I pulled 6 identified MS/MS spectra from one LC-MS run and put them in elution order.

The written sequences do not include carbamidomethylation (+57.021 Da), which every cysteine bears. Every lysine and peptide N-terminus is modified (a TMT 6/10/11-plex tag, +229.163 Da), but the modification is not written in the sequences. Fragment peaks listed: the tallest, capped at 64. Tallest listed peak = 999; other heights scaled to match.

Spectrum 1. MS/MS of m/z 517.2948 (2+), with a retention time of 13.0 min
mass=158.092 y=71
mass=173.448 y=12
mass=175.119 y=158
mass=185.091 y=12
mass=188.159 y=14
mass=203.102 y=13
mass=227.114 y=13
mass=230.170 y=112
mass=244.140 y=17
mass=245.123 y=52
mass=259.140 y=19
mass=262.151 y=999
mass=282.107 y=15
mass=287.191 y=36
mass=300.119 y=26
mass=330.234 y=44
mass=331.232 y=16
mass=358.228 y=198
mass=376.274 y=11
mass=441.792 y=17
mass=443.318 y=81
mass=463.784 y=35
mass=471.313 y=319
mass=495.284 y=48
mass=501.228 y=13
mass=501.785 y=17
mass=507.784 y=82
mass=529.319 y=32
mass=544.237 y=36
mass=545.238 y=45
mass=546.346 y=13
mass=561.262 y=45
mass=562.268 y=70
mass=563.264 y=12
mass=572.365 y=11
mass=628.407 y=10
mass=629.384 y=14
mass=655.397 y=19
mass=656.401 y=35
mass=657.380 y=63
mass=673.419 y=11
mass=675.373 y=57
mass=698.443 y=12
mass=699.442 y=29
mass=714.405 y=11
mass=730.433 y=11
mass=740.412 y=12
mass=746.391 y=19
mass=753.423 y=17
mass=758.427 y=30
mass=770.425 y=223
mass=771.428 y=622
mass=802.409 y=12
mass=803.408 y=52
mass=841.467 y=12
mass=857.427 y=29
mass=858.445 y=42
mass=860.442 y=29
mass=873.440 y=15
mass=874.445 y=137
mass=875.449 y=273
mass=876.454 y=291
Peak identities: 175.119 y(1)+ +R; 262.151 y(2)+ +S; 561.262 y(5)+ +PSD; 287.191 b(1)+ +G; 358.228 b(2)+ +A; 471.313 b(3)+ +I; 655.397 b(5)+ +PS; 770.425 b(6)+ +D; 158.092 y(1)-NH3+; 244.140 y(2)-H2O+; 245.123 y(2)-NH3+; 544.237 y(5)-NH3+; 330.234 a(2)+; 443.318 a(3)+; 185.091 internal PS; 282.107 internal PSD-H2O; 300.119 internal PSD; 230.170 intact tag; 545.238 y(5)-NH3+ isotope; 562.268 y(5)+ isotope; 656.401 b(5)+ isotope; 771.428 b(6)+ isotope
Sequences that fit:
* GAIPSDSR selected as M+2 (confidence 0.90)

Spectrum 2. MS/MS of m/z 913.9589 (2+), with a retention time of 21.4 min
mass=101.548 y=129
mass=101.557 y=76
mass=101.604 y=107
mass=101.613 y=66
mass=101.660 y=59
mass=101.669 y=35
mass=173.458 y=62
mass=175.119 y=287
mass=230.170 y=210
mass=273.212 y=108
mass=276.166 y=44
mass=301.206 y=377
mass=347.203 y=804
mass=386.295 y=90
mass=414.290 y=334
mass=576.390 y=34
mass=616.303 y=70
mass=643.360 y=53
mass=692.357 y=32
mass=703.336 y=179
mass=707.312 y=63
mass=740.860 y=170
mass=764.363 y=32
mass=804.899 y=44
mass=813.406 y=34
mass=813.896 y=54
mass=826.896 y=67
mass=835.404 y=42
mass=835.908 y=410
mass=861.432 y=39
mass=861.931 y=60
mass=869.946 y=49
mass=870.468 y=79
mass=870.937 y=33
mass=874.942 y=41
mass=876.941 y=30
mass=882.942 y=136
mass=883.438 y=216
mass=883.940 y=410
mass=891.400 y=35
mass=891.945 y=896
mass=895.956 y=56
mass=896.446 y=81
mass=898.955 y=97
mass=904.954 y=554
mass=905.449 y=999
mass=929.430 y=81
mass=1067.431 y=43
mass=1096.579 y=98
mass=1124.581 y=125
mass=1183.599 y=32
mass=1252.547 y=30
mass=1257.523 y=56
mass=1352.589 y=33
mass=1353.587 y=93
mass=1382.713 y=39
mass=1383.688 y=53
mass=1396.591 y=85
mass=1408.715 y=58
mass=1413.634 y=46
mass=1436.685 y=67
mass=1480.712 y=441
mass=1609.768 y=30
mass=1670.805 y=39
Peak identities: 175.119 y(1)+ +R; 276.166 y(2)+ +T; 347.203 y(3)+ +A; 616.303 y(6)+ +PGD; 703.336 y(7)+ +S; 1413.634 y(13)+; 707.312 y(13)++; 301.206 b(1)+ +A; 414.290 b(2)+ +L; 1124.581 b(8)+; 1480.712 b(12)+; 1396.591 y(13)-NH3+; 273.212 a(1)+; 386.295 a(2)+; 1096.579 a(8)+; 904.954 prec-H2O++; 905.449 prec-NH3++; 230.170 intact tag
Sequences that fit:
* ALPTYTPESPGDATR, carrying a sodium ion in place of a proton (+21.982 Da) at an undetermined site (confidence 0.90)

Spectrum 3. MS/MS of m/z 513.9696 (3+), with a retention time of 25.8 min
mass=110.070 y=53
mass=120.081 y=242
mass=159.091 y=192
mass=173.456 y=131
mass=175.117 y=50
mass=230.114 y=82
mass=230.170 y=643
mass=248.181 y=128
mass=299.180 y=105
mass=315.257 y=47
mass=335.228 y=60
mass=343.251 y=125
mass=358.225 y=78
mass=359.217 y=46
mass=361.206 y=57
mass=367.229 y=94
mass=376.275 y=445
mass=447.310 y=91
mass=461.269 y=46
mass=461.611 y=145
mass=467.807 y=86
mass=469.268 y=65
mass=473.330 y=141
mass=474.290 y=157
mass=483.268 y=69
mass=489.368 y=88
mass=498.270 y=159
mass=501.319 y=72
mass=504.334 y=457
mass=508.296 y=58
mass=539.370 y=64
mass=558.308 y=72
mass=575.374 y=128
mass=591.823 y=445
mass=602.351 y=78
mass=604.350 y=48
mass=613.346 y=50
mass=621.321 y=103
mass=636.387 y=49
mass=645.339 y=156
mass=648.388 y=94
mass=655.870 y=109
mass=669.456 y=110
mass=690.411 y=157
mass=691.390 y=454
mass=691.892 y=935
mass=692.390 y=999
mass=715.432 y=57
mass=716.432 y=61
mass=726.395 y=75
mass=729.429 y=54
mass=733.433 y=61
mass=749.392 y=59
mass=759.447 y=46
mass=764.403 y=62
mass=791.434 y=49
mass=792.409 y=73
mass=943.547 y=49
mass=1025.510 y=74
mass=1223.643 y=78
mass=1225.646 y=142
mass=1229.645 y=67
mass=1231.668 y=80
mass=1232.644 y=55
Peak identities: 376.275 y(1)+ +K; 504.334 y(2)+ +Q; 575.374 y(3)+ +A; 726.395 y(4)+ +E[+21.9819]; 358.225 b(1)+ +Q; 602.351 b(3)+ +ML; 715.432 b(4)+ +L; 461.269 a(2)+; 508.296 prec-NH3+++; 230.170 intact tag
Sequences that fit:
* QMLLVEAQK with a sodium ion in place of a proton (+21.982 Da) (unlocalised) (confidence 0.90)

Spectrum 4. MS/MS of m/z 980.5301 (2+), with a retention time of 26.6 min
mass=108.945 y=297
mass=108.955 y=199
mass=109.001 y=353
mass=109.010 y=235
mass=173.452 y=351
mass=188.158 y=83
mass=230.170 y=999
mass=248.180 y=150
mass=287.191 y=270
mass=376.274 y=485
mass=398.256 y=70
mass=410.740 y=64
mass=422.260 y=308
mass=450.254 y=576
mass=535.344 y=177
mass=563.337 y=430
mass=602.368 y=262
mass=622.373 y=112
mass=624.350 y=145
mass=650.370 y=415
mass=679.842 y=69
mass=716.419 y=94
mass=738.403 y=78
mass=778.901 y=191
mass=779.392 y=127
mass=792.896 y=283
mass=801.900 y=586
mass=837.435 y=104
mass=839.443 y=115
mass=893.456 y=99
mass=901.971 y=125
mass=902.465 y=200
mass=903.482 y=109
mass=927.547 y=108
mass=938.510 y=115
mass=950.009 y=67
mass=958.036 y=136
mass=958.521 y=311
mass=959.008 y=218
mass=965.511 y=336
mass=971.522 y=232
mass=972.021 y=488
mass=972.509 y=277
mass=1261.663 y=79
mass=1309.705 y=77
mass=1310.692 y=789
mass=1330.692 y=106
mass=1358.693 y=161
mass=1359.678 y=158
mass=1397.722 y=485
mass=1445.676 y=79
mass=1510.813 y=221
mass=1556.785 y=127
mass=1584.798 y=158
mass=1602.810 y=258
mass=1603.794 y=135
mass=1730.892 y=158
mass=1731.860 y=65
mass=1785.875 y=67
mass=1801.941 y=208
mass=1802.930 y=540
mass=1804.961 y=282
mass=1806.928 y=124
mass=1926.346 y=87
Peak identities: 376.274 y(1)+ +K; 624.350 y(3)+ +PE[+21.9819]; 738.403 y(4)+ +N; 839.443 y(5)+ +T; 938.510 y(6)+ +V; 1310.692 y(9)+ +PQF; 1397.722 y(10)+ +S; 1510.813 y(11)+ +I; 837.435 y(12)++ +Y; 287.191 b(1)+ +G; 450.254 b(2)+ +Y; 563.337 b(3)+ +I; 650.370 b(4)+ +S; 1584.798 b(12)+; 422.260 a(2)+; 535.344 a(3)+; 622.373 a(4)+; 1556.785 a(12)+; 971.522 prec-H2O++; 972.021 prec-NH3++; 230.170 intact tag
Sequences that fit:
* GYISPQFVTNPEK plus a sodium ion in place of a proton (+21.982 Da), site not determined (confidence 0.90)

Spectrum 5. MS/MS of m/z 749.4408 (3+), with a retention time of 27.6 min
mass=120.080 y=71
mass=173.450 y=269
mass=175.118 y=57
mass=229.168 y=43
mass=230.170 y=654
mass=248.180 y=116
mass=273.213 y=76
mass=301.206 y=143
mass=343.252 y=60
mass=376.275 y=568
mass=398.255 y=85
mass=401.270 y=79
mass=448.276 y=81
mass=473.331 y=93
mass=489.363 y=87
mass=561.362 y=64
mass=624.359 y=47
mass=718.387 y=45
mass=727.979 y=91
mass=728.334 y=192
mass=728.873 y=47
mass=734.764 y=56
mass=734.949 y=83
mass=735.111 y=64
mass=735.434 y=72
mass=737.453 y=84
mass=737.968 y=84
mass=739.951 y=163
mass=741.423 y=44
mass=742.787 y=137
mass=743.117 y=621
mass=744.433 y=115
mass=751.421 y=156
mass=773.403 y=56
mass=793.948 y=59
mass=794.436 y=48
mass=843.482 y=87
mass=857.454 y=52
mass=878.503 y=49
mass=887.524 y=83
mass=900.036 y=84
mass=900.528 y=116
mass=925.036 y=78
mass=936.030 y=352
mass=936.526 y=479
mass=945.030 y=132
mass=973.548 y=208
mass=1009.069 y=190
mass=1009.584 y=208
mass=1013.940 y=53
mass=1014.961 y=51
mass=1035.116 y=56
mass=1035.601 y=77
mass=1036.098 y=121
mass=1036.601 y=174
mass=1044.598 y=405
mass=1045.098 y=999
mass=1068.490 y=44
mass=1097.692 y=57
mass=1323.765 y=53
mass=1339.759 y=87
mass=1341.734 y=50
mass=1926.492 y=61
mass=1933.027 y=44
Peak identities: 376.275 y(1)+ +K; 773.403 y(4)+ +PYD[+21.9819]; 793.948 y(9)++; 843.482 y(10)++ +V; 900.036 y(11)++ +L; 973.548 y(12)++ +F; 301.206 b(1)+ +A; 448.276 b(2)+ +F; 561.362 b(3)+ +L; 737.453 b(9)++; 936.030 b(12)++ +PYD[+21.9819]; 273.213 a(1)+; 120.080 imm. F; 230.170 intact tag; 936.526 b(12)++ isotope
Sequences that fit:
* AFLVTNQLKPYDK + a sodium ion in place of a proton (+21.982 Da) (site open) (confidence 0.90)

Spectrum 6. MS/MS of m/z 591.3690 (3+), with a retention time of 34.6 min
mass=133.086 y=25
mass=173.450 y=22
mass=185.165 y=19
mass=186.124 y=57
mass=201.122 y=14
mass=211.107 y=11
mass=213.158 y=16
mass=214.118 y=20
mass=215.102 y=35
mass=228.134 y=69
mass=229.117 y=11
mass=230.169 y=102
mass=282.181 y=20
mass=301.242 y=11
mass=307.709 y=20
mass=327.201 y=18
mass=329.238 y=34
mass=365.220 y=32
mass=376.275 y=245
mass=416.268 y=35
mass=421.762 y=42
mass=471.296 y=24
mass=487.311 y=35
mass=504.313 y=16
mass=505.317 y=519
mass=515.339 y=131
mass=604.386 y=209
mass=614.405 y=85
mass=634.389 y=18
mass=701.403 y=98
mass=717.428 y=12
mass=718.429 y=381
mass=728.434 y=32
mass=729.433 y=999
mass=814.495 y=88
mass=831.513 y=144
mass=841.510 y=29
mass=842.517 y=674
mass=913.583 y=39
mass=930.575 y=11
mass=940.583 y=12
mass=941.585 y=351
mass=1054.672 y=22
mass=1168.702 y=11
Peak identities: 376.275 y(1)+ +K; 505.317 y(2)+ +E; 604.386 y(3)+ +V; 718.429 y(4)+ +N; 831.513 y(5)+ +I; 930.575 y(6)+ +V; 329.238 b(1)+ +V; 416.268 b(2)+ +S; 515.339 b(3)+ +V; 614.405 b(4)+ +V; 729.433 b(5)+ +D; 842.517 b(6)+ +L; 941.585 b(7)+ +V; 1054.672 b(8)+ +I; 1168.702 b(9)+ +N; 487.311 y(2)-H2O+; 701.403 y(4)-NH3+; 301.242 a(1)+; 185.165 internal LV-CO; 186.124 internal NV-CO; 201.122 internal DL-CO; 213.158 internal LV; 214.118 internal NV; 215.102 internal VD; 228.134 internal IN; 229.117 internal DL; 327.201 internal VIN; 230.169 intact tag
Sequences that fit:
* VSVVDLVINVEK (confidence 0.99)

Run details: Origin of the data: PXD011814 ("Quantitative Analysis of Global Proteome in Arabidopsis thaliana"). The sample under study is from Arabidopsis thaliana. Conditions of this sample: material: seedling. The peptides result from digestion with trypsin. These are HCD spectra acquired on Q Exactive.